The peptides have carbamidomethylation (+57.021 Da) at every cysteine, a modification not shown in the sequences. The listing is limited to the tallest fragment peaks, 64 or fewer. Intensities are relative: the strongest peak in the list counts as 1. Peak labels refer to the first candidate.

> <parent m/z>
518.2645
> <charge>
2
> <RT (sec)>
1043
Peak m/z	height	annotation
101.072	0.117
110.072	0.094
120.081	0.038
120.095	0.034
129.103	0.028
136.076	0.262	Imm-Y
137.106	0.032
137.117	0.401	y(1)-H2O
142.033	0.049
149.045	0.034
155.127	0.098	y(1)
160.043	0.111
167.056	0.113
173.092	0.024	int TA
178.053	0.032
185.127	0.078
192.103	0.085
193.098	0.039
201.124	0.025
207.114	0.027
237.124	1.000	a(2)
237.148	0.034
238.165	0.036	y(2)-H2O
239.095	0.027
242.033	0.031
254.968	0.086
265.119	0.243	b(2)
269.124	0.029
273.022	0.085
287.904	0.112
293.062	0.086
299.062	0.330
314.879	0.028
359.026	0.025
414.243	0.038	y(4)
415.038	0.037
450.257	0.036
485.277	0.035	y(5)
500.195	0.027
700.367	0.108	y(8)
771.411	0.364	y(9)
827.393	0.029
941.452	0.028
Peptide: TYAGGTASATK[Label:13C(6)15N(2)]
Reliability: 0.99
Runners-up: none
Modifications: a heavy SILAC label on K11 | Elemental formula: C37[13C]6H70N10[15N]2O17 | Intensity explained: 57% | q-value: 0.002 | Observed mass: 1034.514 Da

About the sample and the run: The study looks for host proteins near annexin A3 (ANXA3) in hepatitis C virus-infected hepatoma cells, using BioID2 proximity labeling with SILAC quantification. ANXA3-BioID2 or BioID2-only cells, HCV-infected or uninfected, were biotin-labeled. Sample conditions: organism: Homo sapiens; hepatitis C virus; strain: Huh7.5; material: cell lysate streptavidin pull-down; extract: biotinylated proteins, streptavidin enrichment, in-gel trypsin digest. Digestion protease: trypsin. Fragmentation was carried out by HCD, with Q Exactive as the instrument.